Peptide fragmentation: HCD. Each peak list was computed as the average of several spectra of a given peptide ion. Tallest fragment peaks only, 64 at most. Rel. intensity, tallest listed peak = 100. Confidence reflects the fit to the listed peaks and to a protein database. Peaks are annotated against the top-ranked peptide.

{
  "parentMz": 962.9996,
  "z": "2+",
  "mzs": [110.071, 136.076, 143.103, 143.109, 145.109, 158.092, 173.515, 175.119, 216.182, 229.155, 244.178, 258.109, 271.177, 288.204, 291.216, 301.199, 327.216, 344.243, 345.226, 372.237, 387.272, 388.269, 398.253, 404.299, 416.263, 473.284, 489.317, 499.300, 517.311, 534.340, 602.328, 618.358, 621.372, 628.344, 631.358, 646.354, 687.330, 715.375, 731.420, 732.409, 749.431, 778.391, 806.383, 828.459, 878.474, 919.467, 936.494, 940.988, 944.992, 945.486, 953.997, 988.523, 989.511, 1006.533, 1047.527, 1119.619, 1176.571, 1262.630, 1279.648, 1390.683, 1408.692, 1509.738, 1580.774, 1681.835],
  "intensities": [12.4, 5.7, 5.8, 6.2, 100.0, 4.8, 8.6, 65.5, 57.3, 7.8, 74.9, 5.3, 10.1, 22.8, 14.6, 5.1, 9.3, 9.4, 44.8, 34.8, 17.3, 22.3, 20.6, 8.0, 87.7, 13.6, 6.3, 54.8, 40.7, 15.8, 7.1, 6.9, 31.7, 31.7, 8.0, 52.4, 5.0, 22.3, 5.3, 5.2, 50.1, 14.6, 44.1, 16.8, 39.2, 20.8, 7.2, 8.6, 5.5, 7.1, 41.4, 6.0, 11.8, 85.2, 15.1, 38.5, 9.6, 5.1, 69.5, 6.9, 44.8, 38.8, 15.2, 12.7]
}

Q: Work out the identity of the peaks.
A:
| m/z | ion |
|---|---|
| 145.109 | cleaved tag |
| 416.263 | b3 |
| 1006.533 | y8 |
| 244.178 | b1 |
| 1279.648 | y10 |
| 175.119 | y1 |
| 216.182 | a1 |
| 499.300 | b4-H2O |
| 646.354 | b5 |
| 749.431 | y6 |
| 345.226 | b2 |
| 1408.692 | y11 |
| 806.383 | b6 |
| 953.997 | prec-H2O++ |
| 517.311 | b4 |
| 878.474 | y7 |
| 1509.738 | y12 |
| 1119.619 | y9 |
| 628.344 | b5-H2O |
| 621.372 | y5 |
| 288.204 | y2 |
| 388.269 | a3 |
| 919.467 | b7 |
| 398.253 | b3-H2O |
| 387.272 | y3 |
| 534.340 | y4 |
| 1580.774 | y13 |
| 1047.527 | b8 |
| 778.391 | a6 |
| 1681.835 | y14 |
| 989.511 | y8-NH3 |
| 271.177 | y2-NH3 |
| 1176.571 | b9 |
| 327.216 | b2-H2O |
| 618.358 | a5 |
| 1390.683 | y11-H2O |
| 489.317 | a4 |
| 988.523 | y8-H2O |
| 731.420 | y6-H2O |
| 258.109 | int QE |
| 732.409 | y6-NH3 |
| 1262.630 | y10-NH3 |
| 158.092 | y1-NH3 |

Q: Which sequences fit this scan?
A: (+144.10)-VTATEC(+57.02)IQEQSFVIR
Estimated probability: 99%

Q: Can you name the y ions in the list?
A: y1, y2, y3, y4, y5, y6, y7, y8, y9, y10, y11, y12, y13 and y14.